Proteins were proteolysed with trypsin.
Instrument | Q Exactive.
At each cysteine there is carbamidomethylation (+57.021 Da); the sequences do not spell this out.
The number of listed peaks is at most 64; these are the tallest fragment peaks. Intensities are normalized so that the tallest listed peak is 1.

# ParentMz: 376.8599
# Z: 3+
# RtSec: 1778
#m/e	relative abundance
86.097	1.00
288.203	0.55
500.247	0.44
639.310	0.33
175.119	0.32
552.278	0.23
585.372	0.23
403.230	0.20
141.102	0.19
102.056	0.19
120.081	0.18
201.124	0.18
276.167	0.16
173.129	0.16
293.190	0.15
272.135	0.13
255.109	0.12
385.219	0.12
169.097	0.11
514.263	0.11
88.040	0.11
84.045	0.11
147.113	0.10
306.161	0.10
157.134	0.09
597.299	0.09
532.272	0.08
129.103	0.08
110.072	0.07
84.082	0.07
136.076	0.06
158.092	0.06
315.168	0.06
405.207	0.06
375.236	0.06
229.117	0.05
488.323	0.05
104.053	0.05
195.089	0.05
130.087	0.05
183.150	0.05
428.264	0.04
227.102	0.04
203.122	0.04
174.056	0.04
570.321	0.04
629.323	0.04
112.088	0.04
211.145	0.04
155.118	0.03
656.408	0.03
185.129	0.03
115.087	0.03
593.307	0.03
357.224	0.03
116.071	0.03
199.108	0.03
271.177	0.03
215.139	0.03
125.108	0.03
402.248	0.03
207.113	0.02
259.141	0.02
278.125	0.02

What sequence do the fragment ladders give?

The precursor's neutral mass is 1127.558 Da, given m/z 376.8599 and charge 3+.

From a start of water plus a proton (19.018), the y ions read from the C-terminal end:
y1 175.119: +156.101 = R
y2 288.203: +113.084 = L/I
y3 403.230: +115.027 = D
y4 532.272: +129.042 = E
y5 629.323: +97.051 = P
From the last y ion to the whole peptide (MH+): 499.24 = residues left unassigned

Start at 1.007 (a proton) and follow the b series from the N-terminus:
b2 272.135: +271.128 = possibly D + R
b3 385.219: +113.084 = L/I
b4 500.247: +115.028 = D
b5 597.299: +97.052 = P

So far the sequence reads [gap 271.128]LDPEDLR, with masses in place of the unread parts. L stands for leucine or isoleucine, which have the same mass.

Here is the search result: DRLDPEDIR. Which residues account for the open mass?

The gap of 271.128 is DR, calculated 271.128.
Peptide mass: 1127.557 Da (calculated).

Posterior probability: 99%
Ion assignments: 84.045 = Imm-E-H2O, 86.097 = Imm-L/I, 88.040 = a1, 102.056 = Imm-E, 112.088 = Imm-R-NH3, 158.092 = y1-NH3, 175.119 = y1, 199.108 = internal PE-CO, 201.124 = internal LD-CO, 227.102 = internal PE, 229.117 = internal LD, 255.109 = b2-NH3, 271.177 = y2-NH3, 272.135 = b2, 288.203 = y2, 306.161 = y5-H2O^2+, 315.168 = y5^2+, 357.224 = a3, 385.219 = b3, 403.230 = y3, 500.247 = b4, 514.263 = y4-H2O, 532.272 = y4, 597.299 = b5, 629.323 = y5